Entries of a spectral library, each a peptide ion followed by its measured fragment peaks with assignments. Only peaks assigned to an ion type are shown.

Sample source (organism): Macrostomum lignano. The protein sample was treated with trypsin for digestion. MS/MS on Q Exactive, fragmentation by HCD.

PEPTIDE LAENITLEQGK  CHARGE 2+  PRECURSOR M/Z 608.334
	m=101.072 h=110 <immonium Q>
	m=102.056 h=325 <immonium E>
	m=129.102 h=356 <y1-H2O>
	m=147.113 h=177 <y1>
	m=157.134 h=979 <a2>
	m=185.129 h=817 <b2>
	m=186.124 h=481 <y2-H2O>
	m=204.135 h=219 <y2>
	m=314.182 h=155 <y3-H2O>
	m=315.130 h=137 <int. AEN>
	m=315.166 h=221 <y3-NH3>
	m=329.181 h=62 <y6-H2O^2>
	m=332.193 h=341 <y3>
	m=428.216 h=200 <b4>
	m=443.226 h=272 <y4-H2O>
	m=461.237 h=380 <y4>
	m=574.321 h=262 <y5>
	m=675.368 h=999 <y6>
	m=788.452 h=214 <y7>
	m=902.497 h=258 <y8>
	m=1031.533 h=213 <y9>
	m=1102.573 h=65 <y10>
How sure: confident